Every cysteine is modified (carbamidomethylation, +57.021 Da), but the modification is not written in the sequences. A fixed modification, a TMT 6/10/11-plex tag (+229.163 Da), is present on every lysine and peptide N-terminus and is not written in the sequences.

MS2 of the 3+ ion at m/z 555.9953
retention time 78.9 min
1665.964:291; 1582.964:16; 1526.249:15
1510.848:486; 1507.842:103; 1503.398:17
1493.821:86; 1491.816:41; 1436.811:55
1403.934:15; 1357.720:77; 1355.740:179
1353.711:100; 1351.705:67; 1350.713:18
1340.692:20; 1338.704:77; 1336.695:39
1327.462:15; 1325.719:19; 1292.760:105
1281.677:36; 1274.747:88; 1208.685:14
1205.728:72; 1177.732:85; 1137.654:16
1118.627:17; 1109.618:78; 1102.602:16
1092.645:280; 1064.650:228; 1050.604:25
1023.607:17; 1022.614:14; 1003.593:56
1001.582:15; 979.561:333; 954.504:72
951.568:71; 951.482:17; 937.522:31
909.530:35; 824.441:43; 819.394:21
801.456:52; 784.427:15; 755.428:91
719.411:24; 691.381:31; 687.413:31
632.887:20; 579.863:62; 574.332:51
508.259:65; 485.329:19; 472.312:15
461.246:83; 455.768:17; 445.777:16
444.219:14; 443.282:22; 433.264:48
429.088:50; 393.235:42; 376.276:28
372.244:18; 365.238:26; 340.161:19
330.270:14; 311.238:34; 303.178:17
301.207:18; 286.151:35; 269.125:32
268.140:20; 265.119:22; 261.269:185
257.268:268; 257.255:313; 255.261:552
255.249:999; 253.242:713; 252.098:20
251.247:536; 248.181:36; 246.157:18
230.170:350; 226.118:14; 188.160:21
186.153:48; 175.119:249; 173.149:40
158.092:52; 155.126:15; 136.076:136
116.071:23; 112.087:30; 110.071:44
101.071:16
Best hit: YDKNLISAQR, 0.99
PTMs: only the fixed ones
Calculated monoisotopic mass: 1664.9615 Da
Precursor error: +1.5 ppm
Matched intensity: 32%
Ions assigned:
175.119  y1+
303.178  y2+
461.246  y4+
574.332  y5+
687.413  y6+
801.456  y7+
579.863  y8++
393.235  b1+
508.259  b2+
433.264  b3++
979.561  b4+
1092.645  b5+
1205.728  b6+
1292.760  b7+
158.092  y1-NH3+
286.151  y2-NH3+
444.219  y4-NH3+
784.427  y7-NH3+
1274.747  b7-H2O+
365.238  a1+
951.568  a4+
1064.650  a5+
1177.732  a6+
1665.964  prec+
101.071  immonium Q
112.087  immonium R-NH3
136.076  immonium Y
230.170  cleaved tag

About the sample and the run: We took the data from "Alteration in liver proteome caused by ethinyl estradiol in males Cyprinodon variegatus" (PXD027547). Biological source: Cyprinodon variegatus. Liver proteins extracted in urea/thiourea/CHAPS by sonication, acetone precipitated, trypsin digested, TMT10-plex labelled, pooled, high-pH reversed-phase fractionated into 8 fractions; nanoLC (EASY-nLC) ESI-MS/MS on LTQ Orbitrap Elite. Recorded for this sample: run type: fraction series; material: liver; sex: male; TMT mix: 5 ethinyl estradiol 100 ng/L pools and 5 solvent control (DMSO) pools; time: 7 days exposure. The enzyme used for digestion was trypsin. These spectra were measured on LTQ Orbitrap Elite.